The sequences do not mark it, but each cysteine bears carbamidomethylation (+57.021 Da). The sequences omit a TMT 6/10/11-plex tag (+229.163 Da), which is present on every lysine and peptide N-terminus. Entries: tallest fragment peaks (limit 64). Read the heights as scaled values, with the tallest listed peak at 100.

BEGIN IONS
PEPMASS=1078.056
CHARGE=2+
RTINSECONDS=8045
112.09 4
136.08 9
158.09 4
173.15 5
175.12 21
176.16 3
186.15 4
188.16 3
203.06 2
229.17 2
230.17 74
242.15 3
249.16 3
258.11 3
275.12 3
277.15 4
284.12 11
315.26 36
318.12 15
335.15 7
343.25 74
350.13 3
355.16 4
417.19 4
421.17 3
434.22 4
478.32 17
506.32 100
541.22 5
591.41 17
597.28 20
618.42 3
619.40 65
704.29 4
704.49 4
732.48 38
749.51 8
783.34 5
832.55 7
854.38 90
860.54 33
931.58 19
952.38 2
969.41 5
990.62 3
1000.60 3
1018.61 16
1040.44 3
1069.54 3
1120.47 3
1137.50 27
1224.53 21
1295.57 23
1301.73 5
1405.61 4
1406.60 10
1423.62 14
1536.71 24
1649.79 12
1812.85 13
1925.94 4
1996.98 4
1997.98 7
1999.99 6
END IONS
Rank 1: LYILQASPADAGEYVCR
Match probability: 99%
Elemental formula: C93[13C]4H152N23[15N]O29S
Calculated mass: 2154.0982 Da
Share of listed intensity explained: 94%
Bonds covered: 15 of 16
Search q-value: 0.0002
Taxon: Mus musculus
Residues whose order the peaks leave open: G12-E13
Interpreted peaks: 506.32 -> b2 | 854.38 -> y7 | 230.17 -> whole tag | 343.25 -> b1 | 619.40 -> b3 | 732.48 -> b4 | 315.26 -> a1 | 860.54 -> b5 | 1137.50 -> y10 | 1536.71 -> y14 | 1295.57 -> y12 | 175.12 -> y1 | 1224.53 -> y11 | 597.28 -> y4 | 931.58 -> b6 | 478.32 -> a2 | 591.41 -> a3 | 1018.61 -> b7 | 318.12 -> y2-NH3 | 1423.62 -> y13 | 1812.85 -> y16 | 1649.79 -> y15 | 284.12 -> int(PAD) | 1406.60 -> y13-NH3 | 136.08 -> imm Y | 832.55 -> a5 | 335.15 -> y2 | 1301.73 -> b10 | 541.22 -> int(PADAGE) | 783.34 -> y6 | 969.41 -> y8 | 277.15 -> int(YI) | 704.49 -> a4 | 112.09 -> imm R-NH3 | 1405.61 -> y13-H2O | 417.19 -> y3-NH3 | 434.22 -> y3 | 158.09 -> y1-NH3 | 355.16 -> int(PADA) | 990.62 -> a7 | 258.11 -> int(ADA) | 242.15 -> int(LQ) | 249.16 -> int(YI-CO) | 1069.54 -> precursor-NH3²⁺ | 1000.60 -> b7-H2O | 421.17 -> int(AGEY) | 350.13 -> int(GEY) | 1120.47 -> y10-NH3 | 1040.44 -> y9 | 952.38 -> y8-NH3

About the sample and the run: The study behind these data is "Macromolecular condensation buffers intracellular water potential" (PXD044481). The sample analysed here came from Mus musculus. Lysis in urea, Lys-C/trypsin digestion, TMT10plex labelling, pooled, basic pH reverse-phase fractionation into 18 fractions, nanoLC-MS/MS on Q Exactive Plus, data-dependent acquisition. Recorded for this sample: material: primary lung fibroblasts; tmt channels: control, hypoosmotic, hyperosmotic, low temperature, high temperature (duplicates) mixed in one run. Enzymatic digestion was performed using trypsin. Precursor fragmentation: HCD.